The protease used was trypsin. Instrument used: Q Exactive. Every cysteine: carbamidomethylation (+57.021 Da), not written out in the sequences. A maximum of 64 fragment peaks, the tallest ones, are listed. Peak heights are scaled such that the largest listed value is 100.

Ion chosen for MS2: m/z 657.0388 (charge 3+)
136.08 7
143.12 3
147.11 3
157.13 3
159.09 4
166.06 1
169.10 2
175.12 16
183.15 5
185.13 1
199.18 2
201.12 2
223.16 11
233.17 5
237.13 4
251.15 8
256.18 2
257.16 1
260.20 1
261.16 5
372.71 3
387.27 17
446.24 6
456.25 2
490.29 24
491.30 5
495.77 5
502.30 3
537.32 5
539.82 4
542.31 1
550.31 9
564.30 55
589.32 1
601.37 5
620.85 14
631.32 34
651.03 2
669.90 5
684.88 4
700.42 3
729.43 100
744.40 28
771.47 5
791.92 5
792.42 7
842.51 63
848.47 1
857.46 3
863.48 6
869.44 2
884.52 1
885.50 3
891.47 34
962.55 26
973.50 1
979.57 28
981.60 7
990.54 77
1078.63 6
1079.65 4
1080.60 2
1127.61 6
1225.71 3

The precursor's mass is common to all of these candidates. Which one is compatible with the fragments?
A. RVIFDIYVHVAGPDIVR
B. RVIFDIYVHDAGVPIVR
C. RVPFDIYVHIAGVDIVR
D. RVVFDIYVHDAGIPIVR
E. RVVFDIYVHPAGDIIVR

Final answer: C, RVPFDIYVHIAGVDIVR. Ion types: b and y; matched: 7 for A, 6 for B, 22 for C, 6 for D and 6 for E.

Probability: 99%
Ion assignments: 175.12 is y1; 387.27 is y3; 502.30 is y4; 601.37 is y5; 729.43 is y7; 842.51 is y8; 979.57 is y9; 490.29 is y9++; 1078.63 is y10; 539.82 is y10++; 857.46 is y15++; 256.18 is b2; 891.47 is b7; 446.24 is b7++; 990.54 is b8; 495.77 is b8++; 1127.61 is b9; 564.30 is b9++; 620.85 is b10++; 684.88 is b12++; 791.92 is b14++; 848.47 is b15++; 257.16 is y2-NH3; 962.55 is y9-NH3; 863.48 is a7; 651.03 is prec-H2O+++; 157.13 is internal IA-CO; 185.13 is internal IA; 223.16 is internal HI-CO; 237.13 is internal VH; 251.15 is internal HI; 136.08 is Y immonium; 792.42 is b14++ isotope